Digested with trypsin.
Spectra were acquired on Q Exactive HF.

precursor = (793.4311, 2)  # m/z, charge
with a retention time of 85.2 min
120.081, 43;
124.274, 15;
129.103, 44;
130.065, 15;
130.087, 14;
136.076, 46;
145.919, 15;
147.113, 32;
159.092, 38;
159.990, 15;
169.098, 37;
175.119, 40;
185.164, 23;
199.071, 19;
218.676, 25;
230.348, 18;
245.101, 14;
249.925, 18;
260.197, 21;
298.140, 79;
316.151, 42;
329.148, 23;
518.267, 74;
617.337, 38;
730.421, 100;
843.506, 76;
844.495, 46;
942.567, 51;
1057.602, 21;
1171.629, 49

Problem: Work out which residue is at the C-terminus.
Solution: Arginine [R].

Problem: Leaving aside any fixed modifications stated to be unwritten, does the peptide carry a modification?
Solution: No modifications to list.

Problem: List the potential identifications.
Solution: VSEVNDVILVGGQTR - firm, 99%

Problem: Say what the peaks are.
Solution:
y1	175.119
y5	518.267
y6	617.337
y7	730.421
y8	843.506
y9	942.567
y10	1057.602
b3	316.151
b2-H2O	169.098
b3-H2O	298.140
internal VND	329.148

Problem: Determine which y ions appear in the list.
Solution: y1, y5, y6, y7, y8, y9 and y10.